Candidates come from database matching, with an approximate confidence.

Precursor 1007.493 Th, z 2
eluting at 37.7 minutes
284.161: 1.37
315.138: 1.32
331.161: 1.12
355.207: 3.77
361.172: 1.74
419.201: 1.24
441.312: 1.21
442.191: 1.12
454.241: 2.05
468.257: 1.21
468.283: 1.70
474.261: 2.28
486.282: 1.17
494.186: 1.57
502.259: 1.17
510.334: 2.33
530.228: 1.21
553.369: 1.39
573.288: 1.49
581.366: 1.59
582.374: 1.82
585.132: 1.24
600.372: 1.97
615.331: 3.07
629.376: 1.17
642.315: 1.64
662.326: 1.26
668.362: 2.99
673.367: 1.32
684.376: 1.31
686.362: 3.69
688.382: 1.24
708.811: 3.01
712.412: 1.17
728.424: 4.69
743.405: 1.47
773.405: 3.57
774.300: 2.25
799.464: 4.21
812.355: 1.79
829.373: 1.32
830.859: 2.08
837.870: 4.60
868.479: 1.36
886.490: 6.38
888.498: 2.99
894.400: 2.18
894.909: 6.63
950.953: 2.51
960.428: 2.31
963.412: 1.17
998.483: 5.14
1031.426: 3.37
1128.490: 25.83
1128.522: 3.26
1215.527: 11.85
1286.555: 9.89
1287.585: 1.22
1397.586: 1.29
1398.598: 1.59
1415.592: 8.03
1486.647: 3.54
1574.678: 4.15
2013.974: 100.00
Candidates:
- LIITSAEASPAEC(pam)C(pam)QHAK | 99%
Mods: propionamide on C13 and propionamide on C14
Chemical formula: C84H140N24O29S2
Monoisotopic mass: 2012.9659 Da
Share of listed intensity explained: 71%
Backbone bonds with an ion: 11 of 17
Taxon: Homo sapiens
Neutral mass: 2012.971 Da
Stretches of unproven order: A11-Q15, H16-K18
Ions assigned:
- y3, 355.207
- b4, 441.312
- b5-H2O, 510.334
- b6-H2O, 581.366
- b7, 728.424
- b8, 799.464
- y15++, 837.870
- b9-H2O, 868.479
- b9, 886.490
- y16++, 894.400
- y17++, 950.953
- prec-H2O++, 998.483
- y8, 1031.426
- y9, 1128.490
- y10, 1215.527
- y11, 1286.555
- y12-H2O, 1397.586
- y12-NH3, 1398.598
- y12, 1415.592
- y13, 1486.647
- prec, 2013.974

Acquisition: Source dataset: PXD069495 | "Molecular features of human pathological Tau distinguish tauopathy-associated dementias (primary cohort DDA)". Derived from Homo sapiens. Recorded for this sample: material: cerebral cortex; clinical group: Alzheimer disease; extract: sarkosyl-insoluble fraction. Cleavage enzyme: trypsin. What were the spectra measured on? timsTOF Pro.